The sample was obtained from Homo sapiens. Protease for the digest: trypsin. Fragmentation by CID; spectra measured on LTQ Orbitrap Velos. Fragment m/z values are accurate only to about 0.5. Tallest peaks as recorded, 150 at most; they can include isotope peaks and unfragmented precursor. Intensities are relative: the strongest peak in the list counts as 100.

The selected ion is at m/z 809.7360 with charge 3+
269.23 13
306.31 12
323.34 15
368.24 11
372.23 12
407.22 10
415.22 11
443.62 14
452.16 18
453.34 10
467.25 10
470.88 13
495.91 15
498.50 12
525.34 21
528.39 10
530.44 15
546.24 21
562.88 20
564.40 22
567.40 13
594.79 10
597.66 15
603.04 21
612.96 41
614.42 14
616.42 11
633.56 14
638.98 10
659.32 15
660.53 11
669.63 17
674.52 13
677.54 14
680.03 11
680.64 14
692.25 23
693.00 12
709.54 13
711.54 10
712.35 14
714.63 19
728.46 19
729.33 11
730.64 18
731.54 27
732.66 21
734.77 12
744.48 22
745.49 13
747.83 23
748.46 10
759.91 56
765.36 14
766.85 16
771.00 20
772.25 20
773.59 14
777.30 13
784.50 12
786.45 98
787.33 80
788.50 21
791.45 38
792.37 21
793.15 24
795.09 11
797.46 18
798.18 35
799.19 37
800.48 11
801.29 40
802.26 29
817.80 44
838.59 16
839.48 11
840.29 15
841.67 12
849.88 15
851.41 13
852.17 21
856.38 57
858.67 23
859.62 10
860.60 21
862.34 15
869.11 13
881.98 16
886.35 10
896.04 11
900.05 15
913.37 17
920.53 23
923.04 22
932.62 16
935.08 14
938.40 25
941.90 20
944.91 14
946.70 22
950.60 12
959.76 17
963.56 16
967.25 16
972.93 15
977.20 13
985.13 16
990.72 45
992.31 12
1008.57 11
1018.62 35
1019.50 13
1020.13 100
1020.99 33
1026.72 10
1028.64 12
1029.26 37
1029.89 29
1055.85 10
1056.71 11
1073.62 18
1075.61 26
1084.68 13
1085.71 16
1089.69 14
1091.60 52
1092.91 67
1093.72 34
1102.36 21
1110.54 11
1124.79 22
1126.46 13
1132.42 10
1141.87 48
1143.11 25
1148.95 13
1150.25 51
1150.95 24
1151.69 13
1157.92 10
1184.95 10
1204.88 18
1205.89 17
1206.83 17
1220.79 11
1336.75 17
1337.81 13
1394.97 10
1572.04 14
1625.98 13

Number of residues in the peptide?
Length: 22 residues.

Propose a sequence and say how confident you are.
KNESSYFPGNVLTSTAVKDQNK, probability 99%

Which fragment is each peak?
372.23 (b3) | 546.24 (b5) | 562.88 (b10^2) | 603.04 (y11^2) | 731.54 (y6) | 786.45 (y15^2) | 856.38 (b7) | 985.13 (y18^2) | 990.72 (y9) | 1020.13 (b19^2) | 1028.64 (y19^2) | 1091.60 (y10) | 1092.91 (y20^2) | 1150.25 (y21^2) | 1336.75 (b12) | 1337.81 (b12 M+1)

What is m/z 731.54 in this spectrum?
m/z: 731.54 | Ion: y6 | Description: the last 6 residues (VKDQNK), charge 1+

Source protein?
RecQ-like DNA helicase BLM (BLM, P54132), residues 514 to 535.

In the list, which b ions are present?
b3, b5, b7, b10, b12 and b19.

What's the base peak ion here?
The ion at m/z 1020.13 is b19^2, corresponding to the first 19 residues (KNESSYFPGNVLTSTAVKD), charge 2+.